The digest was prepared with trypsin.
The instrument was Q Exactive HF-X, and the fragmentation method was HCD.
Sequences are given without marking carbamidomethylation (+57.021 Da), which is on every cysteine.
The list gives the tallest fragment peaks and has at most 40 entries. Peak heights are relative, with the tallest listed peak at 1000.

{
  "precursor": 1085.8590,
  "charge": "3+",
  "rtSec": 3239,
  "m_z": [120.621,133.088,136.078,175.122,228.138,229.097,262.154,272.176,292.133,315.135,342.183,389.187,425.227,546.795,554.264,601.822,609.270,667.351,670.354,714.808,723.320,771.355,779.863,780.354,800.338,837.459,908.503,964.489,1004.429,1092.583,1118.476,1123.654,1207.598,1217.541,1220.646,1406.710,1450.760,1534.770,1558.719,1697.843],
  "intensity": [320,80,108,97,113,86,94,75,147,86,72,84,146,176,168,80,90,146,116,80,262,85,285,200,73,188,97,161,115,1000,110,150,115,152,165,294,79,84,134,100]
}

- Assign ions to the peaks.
  136.078 = Imm-Y | 175.122 = y1 | 228.138 = int NI | 229.097 = int NN | 262.154 = y2 | 292.133 = int YQ | 315.135 = int QGE | 342.183 = int NNI | 546.795 = y10^2 | 554.264 = y4 | 601.822 = y11-H2O^2 | 609.270 = b11^2 | 667.351 = y5 | 714.808 = b13-NH3^2 | 723.320 = b13^2 | 771.355 = b14-NH3^2 | 779.863 = b14^2 | 800.338 = b7 | 837.459 = y7 | 908.503 = y8 | 1004.429 = b9 | 1092.583 = y10 | 1118.476 = b10 | 1217.541 = b11 | 1220.646 = y11 | 1406.710 = y13 | 1534.770 = y14 | 1558.719 = b14 | 1697.843 = y15

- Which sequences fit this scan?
  HTGM[+15.9949]LDEGFNVNNIYQGEQPSAGLLEYSR
ID confidence: very strong, 99%

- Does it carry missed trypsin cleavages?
  Missed sites: 0.

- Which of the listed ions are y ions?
  y1, y2, y4, y5, y7, y8, y10, y11, y13, y14 and y15.

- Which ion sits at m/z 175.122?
  You are looking at y1 at m/z 175.122, which corresponds to the last residue (R), charge 1+.